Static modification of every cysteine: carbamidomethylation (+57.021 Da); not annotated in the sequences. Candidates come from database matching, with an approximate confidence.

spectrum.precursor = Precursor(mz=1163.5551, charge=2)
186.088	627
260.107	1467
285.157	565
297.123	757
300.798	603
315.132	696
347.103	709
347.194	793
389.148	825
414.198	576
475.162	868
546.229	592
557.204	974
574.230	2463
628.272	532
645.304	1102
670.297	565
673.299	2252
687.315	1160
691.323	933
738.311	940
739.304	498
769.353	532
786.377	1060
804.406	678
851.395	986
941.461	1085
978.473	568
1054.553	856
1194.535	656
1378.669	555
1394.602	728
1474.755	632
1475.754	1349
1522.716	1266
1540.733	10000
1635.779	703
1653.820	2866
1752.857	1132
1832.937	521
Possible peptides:
* VCEGQVLPEMEIHLQTDAEK, 99%
Modifications: only the fixed ones
Elemental formula: C98H160N26O35S2
Precursor mass error: -1.0 ppm
Matched intensity: 75%
Bonds covered: 10 of 19
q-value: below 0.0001
Protein's organism: Rattus norvegicus
Measured neutral mass: 2325.096 Da
Order not shown by the fragments: V1-C2, G4-Q5, P8-E11, Q15-D17, A18-K20
Labelled peaks: y13 (1540.733), y14 (1653.820), b5 (574.230), b6 (673.299), b2 (260.107), b13 (1522.716), y15 (1752.857), a6 (645.304), y8 (941.461), b7 (786.377), b5-NH3 (557.204), y6 (691.323), int(CEGQ) (475.162), y9 (1054.553), b3 (389.148), y3 (347.194), int(CEG) (347.103), b14 (1635.779), int(EGQ) (315.132), y7 (804.406), int(GQ) (186.088), int(EGQV) (414.198), int(GQV) (285.157), b7-NH3 (769.353)

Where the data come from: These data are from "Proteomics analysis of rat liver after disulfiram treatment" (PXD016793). The biological material was derived from Rattus norvegicus. Conditions of this sample: strain: Sprague-Dawley; material: liver; treatment: none (standard diet alone); dose: 0 mg/kg body weight; medium: standard diet; time: 12 weeks. Protease: trypsin. Spectra were recorded on Q Exactive using HCD fragmentation.